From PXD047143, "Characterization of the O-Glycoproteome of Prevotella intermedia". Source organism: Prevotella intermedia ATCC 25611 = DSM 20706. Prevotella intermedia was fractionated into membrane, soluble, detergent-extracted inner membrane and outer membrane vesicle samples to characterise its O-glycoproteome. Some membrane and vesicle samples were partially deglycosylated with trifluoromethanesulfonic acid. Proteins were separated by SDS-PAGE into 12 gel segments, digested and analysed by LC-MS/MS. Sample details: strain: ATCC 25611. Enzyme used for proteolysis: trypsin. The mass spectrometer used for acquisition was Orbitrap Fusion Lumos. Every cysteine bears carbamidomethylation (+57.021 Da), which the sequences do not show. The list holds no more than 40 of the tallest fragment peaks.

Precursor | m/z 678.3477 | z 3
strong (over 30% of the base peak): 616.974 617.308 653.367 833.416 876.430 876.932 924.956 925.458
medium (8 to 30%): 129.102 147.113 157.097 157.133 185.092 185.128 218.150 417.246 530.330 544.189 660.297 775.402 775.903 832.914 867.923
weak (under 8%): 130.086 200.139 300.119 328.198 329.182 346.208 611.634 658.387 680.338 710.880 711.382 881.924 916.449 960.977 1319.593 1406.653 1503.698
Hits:
- LAPSDEDTRYNLQLAQAK (99%)
Molecular formula: C87H141N25O31 | Precursor error: -0.6 ppm | Matched intensity: 94%
What each peak is: 147.113 = y1, 218.150 = y2, 346.208 = y3, 417.246 = y4, 530.330 = y5, 658.387 = y6, 653.367 = y11^2, 710.880 = y12^2, 775.402 = y13^2, 832.914 = y14^2, 876.430 = y15^2, 924.956 = y16^2, 616.974 = y16^3, 185.128 = b2, 1503.698 = b13, 129.102 = y1-18, 130.086 = y1-17, 200.139 = y2-18, 328.198 = y3-18, 329.182 = y3-17, 867.923 = y15-17^2, 916.449 = y16-17^2, 157.133 = a2, 157.097 = PS-28 internal, 185.092 = PS internal, 300.119 = PSD internal, 544.189 = PSDED internal, 617.308 = y16^3+i, 711.382 = y12^2+i, 775.903 = y13^2+i, 833.416 = y14^2+i, 876.932 = y15^2+i, 925.458 = y16^2+i